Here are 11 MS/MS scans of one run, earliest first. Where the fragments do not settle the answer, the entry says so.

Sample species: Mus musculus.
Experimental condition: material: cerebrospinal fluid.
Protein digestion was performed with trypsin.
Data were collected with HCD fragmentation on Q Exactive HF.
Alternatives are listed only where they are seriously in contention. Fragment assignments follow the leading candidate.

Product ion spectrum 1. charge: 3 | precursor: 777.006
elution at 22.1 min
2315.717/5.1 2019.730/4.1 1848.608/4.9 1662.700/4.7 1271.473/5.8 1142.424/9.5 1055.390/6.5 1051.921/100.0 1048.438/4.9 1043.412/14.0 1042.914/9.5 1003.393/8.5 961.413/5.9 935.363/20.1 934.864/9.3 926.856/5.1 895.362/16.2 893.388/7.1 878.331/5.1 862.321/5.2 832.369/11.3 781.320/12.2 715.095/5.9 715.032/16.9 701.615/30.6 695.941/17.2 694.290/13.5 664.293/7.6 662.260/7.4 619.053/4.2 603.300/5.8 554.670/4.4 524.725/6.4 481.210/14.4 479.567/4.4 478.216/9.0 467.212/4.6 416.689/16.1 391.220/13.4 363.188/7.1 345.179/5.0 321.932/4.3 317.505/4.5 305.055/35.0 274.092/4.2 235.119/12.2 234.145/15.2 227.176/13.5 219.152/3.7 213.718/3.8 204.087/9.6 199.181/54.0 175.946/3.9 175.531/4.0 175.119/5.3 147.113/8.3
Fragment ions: 147.11 (y1+), 234.15 (y2+), 363.19 (y3+), 478.22 (y4+), 694.29 (y6+), 781.32 (y7+), 895.36 (y8+), 1055.39 (y9+), 1142.42 (y10+), 1271.47 (y11+), 934.86 (y16++), 1003.39 (y17++), 1051.92 (y18++), 701.62 (y18+++), 227.18 (b2+), 1048.44 (b18++), 345.18 (y3-H2O+), 878.33 (y8-NH3+), 1042.91 (y18-H2O++), 1043.41 (y18-NH3++), 199.18 (a2+), 235.12 (PH internal), 391.22 (PHR internal), 603.30 (PHRPD internal), 935.36 (y16++ isotope)
Peptide matches:
* ILPHRPDNDESC[Carbamidomethyl]NSSEDESK [99%]
PTMs: carbamidomethylation on C12
Termini: one end was not made by the enzyme

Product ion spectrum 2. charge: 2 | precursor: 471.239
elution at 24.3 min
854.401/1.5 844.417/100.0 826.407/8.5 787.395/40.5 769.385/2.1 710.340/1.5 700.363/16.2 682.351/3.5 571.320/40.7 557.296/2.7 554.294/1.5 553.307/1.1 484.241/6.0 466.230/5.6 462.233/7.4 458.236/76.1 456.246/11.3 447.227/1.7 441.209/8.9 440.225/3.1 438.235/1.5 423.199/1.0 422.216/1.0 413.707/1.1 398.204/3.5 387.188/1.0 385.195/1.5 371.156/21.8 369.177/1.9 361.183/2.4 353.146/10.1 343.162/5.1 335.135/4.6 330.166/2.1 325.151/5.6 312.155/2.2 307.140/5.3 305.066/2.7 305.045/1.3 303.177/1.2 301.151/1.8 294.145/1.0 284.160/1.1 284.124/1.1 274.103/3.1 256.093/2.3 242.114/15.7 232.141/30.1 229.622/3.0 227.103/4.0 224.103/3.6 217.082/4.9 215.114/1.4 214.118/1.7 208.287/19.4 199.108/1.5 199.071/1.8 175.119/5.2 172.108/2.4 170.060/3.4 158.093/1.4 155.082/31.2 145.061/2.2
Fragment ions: 175.12 (y1+), 232.14 (y2+), 361.18 (y3+), 458.24 (y4+), 229.62 (y4++), 571.32 (y5+), 700.36 (y6+), 787.40 (y7+), 844.42 (y8+), 155.08 (b2+), 242.11 (b3+), 371.16 (b4+), 484.24 (b5+), 710.34 (b7+), 158.09 (y1-NH3+), 215.11 (y2-NH3+), 440.23 (y4-H2O+), 441.21 (y4-NH3+), 553.31 (y5-H2O+), 554.29 (y5-NH3+), 682.35 (y6-H2O+), 769.39 (y7-H2O+), 385.20 (y7-H2O++), 826.41 (y8-H2O+), 413.71 (y8-H2O++), 224.10 (b3-H2O+), 353.15 (b4-H2O+), 466.23 (b5-H2O+), 214.12 (a3+), 343.16 (a4+), 456.25 (a5+), 462.23 (precursor-H2O++), 145.06 (GS internal), 199.07 (SE-H2O internal), 199.11 (PE-CO internal), 217.08 (SE internal), 227.10 (PE internal), 256.09 (GSE-H2O internal), 274.10 (GSE internal), 284.12 (PEG internal), 312.16 (SEL-H2O internal), 330.17 (SEL internal), 387.19 (GSEL internal)
Peptide matches:
* PGSELPEGR [99%]
PTMs: none

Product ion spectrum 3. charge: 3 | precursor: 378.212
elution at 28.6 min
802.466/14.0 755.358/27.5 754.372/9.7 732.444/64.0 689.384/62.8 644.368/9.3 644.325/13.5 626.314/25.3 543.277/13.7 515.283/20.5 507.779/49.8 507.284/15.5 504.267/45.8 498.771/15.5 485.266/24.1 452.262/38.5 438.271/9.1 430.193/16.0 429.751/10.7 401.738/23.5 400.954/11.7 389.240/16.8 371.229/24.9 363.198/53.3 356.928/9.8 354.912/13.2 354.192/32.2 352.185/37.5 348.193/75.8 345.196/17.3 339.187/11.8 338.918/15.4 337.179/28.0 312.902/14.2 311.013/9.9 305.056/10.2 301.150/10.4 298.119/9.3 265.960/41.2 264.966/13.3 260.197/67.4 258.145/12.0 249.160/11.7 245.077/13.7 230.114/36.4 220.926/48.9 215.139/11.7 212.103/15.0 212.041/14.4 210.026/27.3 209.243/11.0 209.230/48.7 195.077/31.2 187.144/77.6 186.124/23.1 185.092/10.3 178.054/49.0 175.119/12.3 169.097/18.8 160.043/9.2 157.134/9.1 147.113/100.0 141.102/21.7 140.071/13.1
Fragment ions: 147.11 (y1+), 260.20 (y2+), 389.24 (y3+), 504.27 (y4+), 689.38 (y5+), 345.20 (y5++), 802.47 (y6+), 401.74 (y6++), 452.26 (y7++), 230.11 (b2+), 371.23 (y3-H2O+), 507.28 (y8-H2O++), 507.78 (y8-NH3++), 212.10 (b2-H2O+), 430.19 (K[Carbamidomethyl]DE internal), 515.28 (TLK[Carbamidomethyl]D internal), 543.28 (LK[Carbamidomethyl]DE internal)
Peptide matches:
* TQTLK[Carbamidomethyl]DELK [75%]

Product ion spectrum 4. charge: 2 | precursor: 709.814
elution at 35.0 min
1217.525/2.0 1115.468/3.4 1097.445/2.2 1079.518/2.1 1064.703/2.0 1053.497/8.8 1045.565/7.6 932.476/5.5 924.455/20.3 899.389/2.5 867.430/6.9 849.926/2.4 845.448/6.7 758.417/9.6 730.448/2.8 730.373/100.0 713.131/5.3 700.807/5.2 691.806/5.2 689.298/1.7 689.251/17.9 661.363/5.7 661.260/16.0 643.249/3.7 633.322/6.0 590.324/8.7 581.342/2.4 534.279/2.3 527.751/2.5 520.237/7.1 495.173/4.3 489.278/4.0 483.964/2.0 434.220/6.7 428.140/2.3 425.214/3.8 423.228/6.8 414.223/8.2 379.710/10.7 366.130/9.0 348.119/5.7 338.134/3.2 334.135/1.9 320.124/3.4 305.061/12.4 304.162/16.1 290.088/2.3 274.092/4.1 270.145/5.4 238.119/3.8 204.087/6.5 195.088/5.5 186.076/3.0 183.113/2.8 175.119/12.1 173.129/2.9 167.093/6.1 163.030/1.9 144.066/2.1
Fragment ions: 175.12 (y1+), 304.16 (y2+), 520.24 (y4+), 633.32 (y5+), 730.37 (y6+), 867.43 (y7+), 434.22 (y7++), 924.46 (y8+), 1053.50 (y9+), 366.13 (b3+), 495.17 (b4+), 689.25 (b6+), 899.39 (b8+), 1115.47 (b10+), 425.21 (y7-H2O++), 348.12 (b3-H2O+), 1097.45 (b10-H2O+), 338.13 (a3+), 661.26 (a6+), 700.81 (precursor-H2O++), 167.09 (GH-CO internal), 195.09 (GH internal)
Peptide matches:
* [Formyl]-SSYEGHPLSEER [75%]
* S[Formyl]SYEGHPLSEER [5%]
* SS[Formyl]YEGHPLSEER [5%]

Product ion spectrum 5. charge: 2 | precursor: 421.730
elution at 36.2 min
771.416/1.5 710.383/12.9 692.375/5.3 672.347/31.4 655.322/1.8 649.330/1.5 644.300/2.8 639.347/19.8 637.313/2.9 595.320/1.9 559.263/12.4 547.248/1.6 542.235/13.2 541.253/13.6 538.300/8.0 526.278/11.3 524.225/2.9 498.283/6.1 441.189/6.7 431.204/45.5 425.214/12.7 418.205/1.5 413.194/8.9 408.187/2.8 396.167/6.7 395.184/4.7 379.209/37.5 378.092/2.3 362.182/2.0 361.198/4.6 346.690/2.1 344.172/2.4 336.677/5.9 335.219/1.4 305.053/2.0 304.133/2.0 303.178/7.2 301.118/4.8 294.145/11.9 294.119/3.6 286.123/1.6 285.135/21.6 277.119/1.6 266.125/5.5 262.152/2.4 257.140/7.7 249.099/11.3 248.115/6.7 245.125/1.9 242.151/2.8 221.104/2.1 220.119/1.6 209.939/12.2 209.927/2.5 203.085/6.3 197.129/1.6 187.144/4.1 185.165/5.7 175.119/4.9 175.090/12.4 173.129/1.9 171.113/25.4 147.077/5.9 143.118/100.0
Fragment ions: 147.08 (y1+), 294.15 (y2+), 431.20 (y3+), 559.26 (y4+), 672.35 (y5+), 336.68 (y5++), 771.42 (y6+), 171.11 (b2+), 277.12 (y2-NH3+), 413.19 (y3-H2O+), 541.25 (y4-H2O+), 542.24 (y4-NH3+), 655.32 (y5-NH3+), 143.12 (a2+), 242.15 (IQ internal), 257.14 (HF-CO internal), 266.13 (QH internal), 285.14 (HF internal), 379.21 (IQH internal), 526.28 (IQHF internal)
Peptide matches:
* AVIQHFQ [99%]
PTMs: none
Termini: one end was not made by the enzyme

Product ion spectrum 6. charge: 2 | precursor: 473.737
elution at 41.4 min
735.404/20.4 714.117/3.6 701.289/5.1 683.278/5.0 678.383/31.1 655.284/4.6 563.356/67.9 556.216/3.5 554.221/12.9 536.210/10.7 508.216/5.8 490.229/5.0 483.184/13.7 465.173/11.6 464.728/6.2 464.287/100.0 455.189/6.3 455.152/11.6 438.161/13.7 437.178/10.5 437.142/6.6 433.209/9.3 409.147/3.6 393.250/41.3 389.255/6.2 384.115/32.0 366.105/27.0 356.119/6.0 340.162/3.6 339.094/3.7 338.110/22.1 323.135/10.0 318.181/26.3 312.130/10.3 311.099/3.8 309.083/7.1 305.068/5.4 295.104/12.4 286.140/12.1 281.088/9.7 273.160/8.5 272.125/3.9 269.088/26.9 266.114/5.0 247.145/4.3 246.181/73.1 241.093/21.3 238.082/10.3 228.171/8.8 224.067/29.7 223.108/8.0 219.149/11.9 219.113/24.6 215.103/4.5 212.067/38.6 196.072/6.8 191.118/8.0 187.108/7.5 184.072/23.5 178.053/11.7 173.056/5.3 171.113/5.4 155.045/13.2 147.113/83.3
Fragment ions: 147.11 (y1+), 246.18 (y2+), 393.25 (y3+), 464.29 (y4+), 563.36 (y5+), 678.38 (y6+), 735.40 (y7+), 155.05 (b2+), 212.07 (b3+), 269.09 (b4+), 384.12 (b5+), 483.18 (b6+), 554.22 (b7+), 701.29 (b8+), 228.17 (y2-H2O+), 366.11 (b5-H2O+), 465.17 (b6-H2O+), 536.21 (b7-H2O+), 683.28 (b8-H2O+), 184.07 (a3+), 241.09 (a4+), 356.12 (a5+), 455.19 (a6+), 464.73 (precursor-H2O++), 171.11 (VA internal), 173.06 (GD internal), 187.11 (DV-CO internal), 191.12 (AF-CO internal), 215.10 (DV internal), 219.11 (AF internal), 219.15 (FV-CO internal), 247.15 (FV internal), 272.13 (GDV internal), 286.14 (DVA internal), 318.18 (VAF internal), 433.21 (DVAF internal)
Peptide matches:
* D[Dehydrated]GGGDVAFVK [85%]
PTMs: dehydration on D1

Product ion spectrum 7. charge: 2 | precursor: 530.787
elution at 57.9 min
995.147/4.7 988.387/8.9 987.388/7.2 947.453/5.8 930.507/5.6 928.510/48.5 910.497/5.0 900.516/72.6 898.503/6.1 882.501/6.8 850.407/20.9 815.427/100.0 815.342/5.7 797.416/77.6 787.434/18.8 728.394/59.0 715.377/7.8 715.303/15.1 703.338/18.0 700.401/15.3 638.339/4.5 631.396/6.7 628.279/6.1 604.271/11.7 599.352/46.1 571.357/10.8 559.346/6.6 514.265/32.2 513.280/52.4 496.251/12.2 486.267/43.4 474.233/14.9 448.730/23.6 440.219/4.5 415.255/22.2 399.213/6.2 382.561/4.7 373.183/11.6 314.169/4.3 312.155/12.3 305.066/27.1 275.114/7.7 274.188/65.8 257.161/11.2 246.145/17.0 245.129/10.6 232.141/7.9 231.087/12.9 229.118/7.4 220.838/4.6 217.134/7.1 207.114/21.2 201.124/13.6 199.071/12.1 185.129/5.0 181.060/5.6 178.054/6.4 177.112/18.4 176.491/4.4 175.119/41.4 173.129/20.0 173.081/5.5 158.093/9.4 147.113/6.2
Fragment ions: 246.15 (y2+), 373.18 (b3+), 486.27 (b4+), 599.35 (b5+), 728.39 (b6+), 815.43 (b7+), 928.51 (b8+), 229.12 (y2-NH3+), 797.42 (b7-H2O+), 399.21 (b7-H2O++), 910.50 (b8-H2O+), 571.36 (a5+), 700.40 (a6+), 787.43 (a7+), 900.52 (a8+)
Peptide matches:
* RSELLESLN [99%]
PTMs: none
Termini: one end was not made by the enzyme

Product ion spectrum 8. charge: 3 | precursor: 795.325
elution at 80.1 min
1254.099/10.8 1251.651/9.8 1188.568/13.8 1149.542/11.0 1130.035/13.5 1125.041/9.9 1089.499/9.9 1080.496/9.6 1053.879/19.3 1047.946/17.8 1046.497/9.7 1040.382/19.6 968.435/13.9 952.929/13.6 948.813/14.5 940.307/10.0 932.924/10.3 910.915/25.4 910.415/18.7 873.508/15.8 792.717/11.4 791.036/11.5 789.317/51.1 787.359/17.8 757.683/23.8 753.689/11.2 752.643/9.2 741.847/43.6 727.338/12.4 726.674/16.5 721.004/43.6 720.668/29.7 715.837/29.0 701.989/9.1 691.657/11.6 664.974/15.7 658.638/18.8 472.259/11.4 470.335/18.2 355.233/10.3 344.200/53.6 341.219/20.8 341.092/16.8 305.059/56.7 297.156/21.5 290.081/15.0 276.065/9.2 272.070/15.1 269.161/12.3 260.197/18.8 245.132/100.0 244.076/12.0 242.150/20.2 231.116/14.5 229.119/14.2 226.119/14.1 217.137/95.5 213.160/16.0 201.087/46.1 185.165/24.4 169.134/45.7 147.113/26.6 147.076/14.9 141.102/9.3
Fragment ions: 147.11 (y1+), 260.20 (y2+), 470.34 (y4+), 873.51 (y8+), 1251.65 (y11+), 910.42 (y16++), 1047.95 (y18++), 290.08 (b2+), 272.07 (b2-H2O+), 789.32 (precursor-H2O+++), 910.92 (y16++ isotope)
Peptide matches:
* EC[Carbamidomethyl]C[Carbamidomethyl]DTQDSVAC[Carbamidomethyl]FSTQSPLLK with a calcium ion in place of two protons (+37.947 Da); the site is not settled [40%]

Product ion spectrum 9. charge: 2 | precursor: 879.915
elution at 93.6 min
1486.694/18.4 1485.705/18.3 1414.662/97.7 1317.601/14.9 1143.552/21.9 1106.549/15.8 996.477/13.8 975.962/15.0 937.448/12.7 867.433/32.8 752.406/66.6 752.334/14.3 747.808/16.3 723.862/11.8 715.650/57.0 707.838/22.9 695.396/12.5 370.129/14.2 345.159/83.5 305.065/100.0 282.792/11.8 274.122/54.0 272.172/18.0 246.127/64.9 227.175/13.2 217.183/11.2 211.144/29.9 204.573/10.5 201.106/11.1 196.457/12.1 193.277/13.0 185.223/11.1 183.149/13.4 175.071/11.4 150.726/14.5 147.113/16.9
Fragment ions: 272.17 (y2+), 695.40 (y5+), 752.41 (y6+), 867.43 (y7+), 996.48 (y8+), 1143.55 (y9+), 1317.60 (y11+), 1414.66 (y12+), 707.84 (y12++), 1485.71 (y13+), 274.12 (b2+), 345.16 (b3+), 246.13 (a2+), 175.07 (SS internal)
Peptide matches:
* C[Carbamidomethyl]LAPSSFEN[Deamidated]GIYFPR [99%]
PTMs: carbamidomethylation on C1 and deamidation on N9

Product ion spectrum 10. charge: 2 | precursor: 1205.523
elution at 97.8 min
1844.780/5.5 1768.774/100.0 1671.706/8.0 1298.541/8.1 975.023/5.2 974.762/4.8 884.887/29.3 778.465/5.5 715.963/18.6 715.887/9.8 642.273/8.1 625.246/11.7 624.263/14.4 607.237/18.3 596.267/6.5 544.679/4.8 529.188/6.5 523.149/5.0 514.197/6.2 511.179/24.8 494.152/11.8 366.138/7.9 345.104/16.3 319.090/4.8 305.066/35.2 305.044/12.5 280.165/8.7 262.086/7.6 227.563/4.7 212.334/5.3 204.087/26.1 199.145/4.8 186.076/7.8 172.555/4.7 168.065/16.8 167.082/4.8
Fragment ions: 514.20 (y4+), 1298.54 (y11+), 1671.71 (y14+), 1768.77 (y15+), 884.89 (y15++), 345.10 (b3+), 529.19 (b5+), 642.27 (b6+), 511.18 (b5-H2O+), 624.26 (b6-H2O+), 625.25 (b6-NH3+), 262.09 (C[Carbamidomethyl]T internal)
Peptide matches:
* DDNPSLPPFERPEAEAMC[Carbamidomethyl]TSF [90%]
PTMs: carbamidomethylation on C18
Termini: one end was not made by the enzyme

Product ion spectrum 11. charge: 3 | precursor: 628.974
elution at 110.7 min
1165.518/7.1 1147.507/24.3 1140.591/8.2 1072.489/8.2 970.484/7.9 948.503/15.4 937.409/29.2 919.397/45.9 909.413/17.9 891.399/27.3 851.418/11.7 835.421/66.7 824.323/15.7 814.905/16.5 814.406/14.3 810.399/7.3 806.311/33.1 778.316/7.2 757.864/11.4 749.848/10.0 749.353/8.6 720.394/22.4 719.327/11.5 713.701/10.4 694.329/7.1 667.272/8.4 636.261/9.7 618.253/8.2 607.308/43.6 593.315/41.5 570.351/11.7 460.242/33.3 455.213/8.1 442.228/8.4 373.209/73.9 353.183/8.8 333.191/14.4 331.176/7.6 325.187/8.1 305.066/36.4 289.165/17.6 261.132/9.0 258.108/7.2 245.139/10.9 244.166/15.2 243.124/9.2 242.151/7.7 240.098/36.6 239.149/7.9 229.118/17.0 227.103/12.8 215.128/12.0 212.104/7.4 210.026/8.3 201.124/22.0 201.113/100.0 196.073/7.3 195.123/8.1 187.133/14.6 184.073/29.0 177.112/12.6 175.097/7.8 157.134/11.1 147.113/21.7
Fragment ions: 147.11 (y1+), 373.21 (y3+), 460.24 (y4+), 607.31 (y5+), 720.39 (y6+), 835.42 (y7+), 948.50 (y8+), 757.86 (y13++), 814.41 (y14++), 258.11 (b2+), 636.26 (b5+), 824.32 (b7+), 937.41 (b8+), 1165.52 (b10+), 442.23 (y4-H2O+), 749.35 (y13-NH3++), 240.10 (b2-H2O+), 353.18 (b3-H2O+), 618.25 (b5-H2O+), 806.31 (b7-H2O+), 919.40 (b8-H2O+), 1147.51 (b10-H2O+), 909.41 (a8+), 201.12 (ID-CO internal), 227.10 (PE internal), 229.12 (ID internal), 242.15 (QL internal), 749.85 (y13-NH3++ isotope), 814.91 (y14++ isotope)
Peptide matches:
* EQLQDMGLIDLFSPEK and a sodium ion in place of a proton (+21.982 Da), position not fixed by the fragments [90%]